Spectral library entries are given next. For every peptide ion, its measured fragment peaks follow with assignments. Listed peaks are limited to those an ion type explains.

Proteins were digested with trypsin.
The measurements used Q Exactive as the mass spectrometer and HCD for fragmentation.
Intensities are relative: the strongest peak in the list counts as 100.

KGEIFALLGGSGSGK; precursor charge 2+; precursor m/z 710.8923
- 120.080/100.0 immonium F
- 129.102/70.7 y1-H2O
- 147.112/35.7 y1
- 549.262/28.0 y7
- 130.086/24.3 y1-NH3
- 186.124/15.3 b2
- 662.343/15.2 y8
- 846.460/13.2 y10
- 315.166/13.2 b3
- 297.155/11.9 b3-H2O
- 204.134/11.7 y2
- 102.055/11.4 immonium E
Probability: 0.99

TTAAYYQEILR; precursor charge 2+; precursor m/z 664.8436
- 136.076/100.0 immonium Y
- 185.092/84.7 b2-H2O
- 256.129/54.2 b3-H2O
- 821.448/49.4 y6
- 984.517/38.7 y7
- 175.121/31.5 y1
- 658.388/29.7 y5
- 175.106/26.1 a2
- 1055.555/22.8 y8
- 1126.596/20.9 y9
- 274.139/20.6 b3
- 203.103/15.6 b2
- 530.329/14.3 y4
- 421.172/11.9 YQE internal
- 101.071/11.3 immonium Q
- 345.178/11.0 b4
- 401.286/10.4 y3
- 173.092/9.8 TA internal
- 292.129/9.0 YQ internal
- 207.113/8.2 AY-CO internal
- 115.086/7.9 AA-CO internal
- 244.129/7.5 TAA internal
- 306.145/6.3 AAY internal
- 143.082/5.7 AA internal
- 112.086/5.6 immonium R-NH3
- 226.120/5.2 TAA-H2O internal
- 258.109/5.2 QE internal
- 288.203/5.0 y2
- 243.135/4.9 EI internal
- 235.108/4.8 AY internal
Probability: 0.99

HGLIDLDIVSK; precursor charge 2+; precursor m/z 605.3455
- 110.071/100.0 immonium H
- 86.096/85.3 immonium L/I
- 234.144/47.0 y2
- 195.087/44.8 b2
- 764.390/43.3 b7
- 129.102/41.6 y1-H2O
- 147.112/29.6 y1
- 84.081/26.0 immonium K-NH3
- 290.161/23.8 b3-H2O
- 130.086/17.2 y1-NH3
- 308.172/17.0 b3
- 216.134/14.3 y2-H2O
- 536.282/12.7 b5
- 185.165/12.0 IV-CO internal
- 421.254/11.7 b4
- 333.213/11.3 y3
- 229.116/11.3 ID internal
- 877.475/10.6 b8
- 457.228/9.0 IDLD internal
- 344.145/7.6 DLD internal
- 201.123/6.8 ID-CO internal
- 167.092/6.7 a2
- 342.201/5.9 LID internal
- 746.378/5.4 b7-H2O
- 171.112/5.4 GL internal
- 213.159/5.0 IV internal
- 649.363/4.9 b6
- 399.222/4.9 GLID internal
- 674.405/4.7 y6
- 518.270/4.2 b5-H2O
- 143.118/3.9 GL-CO internal
- 849.475/3.7 a8
- 187.108/3.4 VS internal
- 902.516/3.3 y8
- 217.117/3.2 y2-NH3
- 284.196/3.2 GLI internal
- 561.326/3.2 y5
- 446.301/3.0 y4
Probability: 0.99

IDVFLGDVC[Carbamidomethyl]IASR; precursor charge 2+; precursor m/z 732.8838
- 120.081/100.0 immonium F
- 877.421/52.4 y8
- 229.118/45.9 b2
- 705.375/32.9 y6
- 201.123/31.0 a2
- 990.499/27.1 y9
- 328.187/24.9 b3
- 175.119/23.9 y1
- 1137.566/14.9 y10
- 362.171/13.0 DVF internal
- 262.152/9.4 y2
Probability: 0.90

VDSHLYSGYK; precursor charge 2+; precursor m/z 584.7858
- 110.070/100.0 immonium H
- 136.074/77.4 immonium Y
- 84.080/74.7 immonium K-NH3
- 129.101/72.1 y1-H2O
- 147.111/72.0 y1
- 130.085/58.0 y1-NH3
- 225.095/43.4 SH internal
- 730.368/38.5 y6
- 617.286/32.8 y5
- 454.224/29.8 y4
- 86.095/20.6 immonium L/I
- 434.215/19.0 y7 2+
- 251.147/17.6 HL internal
- 338.178/17.6 SHL internal
- 197.102/17.6 SH-CO internal
- 215.101/17.6 b2
- 411.194/17.5 a4
- 187.105/16.6 a2
- 340.122/15.9 DSH internal
- 310.172/14.4 y2
- 439.187/14.0 b4
- 477.732/13.4 y8 2+
- 367.194/12.2 y3
- 223.152/11.9 HL-CO internal
- 552.269/11.7 b5
- 453.205/10.7 DSHL internal
- 322.111/10.6 DSH-H2O internal
- 535.245/8.4 y9 2+
- 524.276/7.6 a5
- 207.085/6.7 SH-H2O internal
- 421.178/6.3 b4-H2O
- 867.419/5.4 y7
- 320.166/4.7 SHL-H2O internal
- 468.729/4.3 y8-H2O 2+
Probability: 0.99

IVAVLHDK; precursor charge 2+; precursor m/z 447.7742
- 86.096/100.0 immonium L/I
- 185.164/48.2 a2
- 72.080/23.3 immonium V
- 110.071/18.5 immonium H
- 213.158/13.7 b2
- 253.091/10.1 HD internal
- 399.196/9.9 y3
- 682.384/5.6 y6
- 512.279/4.6 y4
- 251.148/4.6 LH internal
- 84.080/4.5 immonium K-NH3
- 129.102/4.5 y1-H2O
- 143.117/4.4 VA-CO internal
- 262.138/4.2 y2
- 171.112/3.7 VA internal
- 366.173/3.5 LHD internal
- 421.255/3.3 AVLH internal
- 147.112/3.2 y1
- 284.195/3.1 b3
- 130.085/2.8 y1-NH3
- 611.347/1.7 y5
- 381.185/1.6 y3-H2O
- 223.155/1.5 LH-CO internal
- 270.179/1.3 VAV internal
- 244.128/1.1 y2-H2O
Probability: 0.99